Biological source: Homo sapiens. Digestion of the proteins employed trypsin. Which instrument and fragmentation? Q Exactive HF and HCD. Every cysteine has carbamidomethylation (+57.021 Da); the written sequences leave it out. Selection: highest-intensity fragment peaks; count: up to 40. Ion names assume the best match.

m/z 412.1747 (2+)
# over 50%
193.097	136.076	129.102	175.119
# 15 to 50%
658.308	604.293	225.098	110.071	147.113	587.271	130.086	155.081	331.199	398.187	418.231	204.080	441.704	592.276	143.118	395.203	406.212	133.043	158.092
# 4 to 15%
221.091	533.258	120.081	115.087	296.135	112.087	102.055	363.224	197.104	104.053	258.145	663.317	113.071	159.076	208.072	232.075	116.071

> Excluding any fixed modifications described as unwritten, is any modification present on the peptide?
No, none to report.

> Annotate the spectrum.
104.053  M immonium
129.102  y1-H2O
130.086  y1-NH3
133.043  a1
147.113  y1
204.080  a2
232.075  b2
406.212  y4
592.276  y6
663.317  y7

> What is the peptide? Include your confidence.
- CAADAGMK (0.99)
Probable second peptide in the scan: GYADSPSK (2+, m/z 412.69): b2 221.091, y3 331.199, y4 418.231, y5 533.258, y6 604.293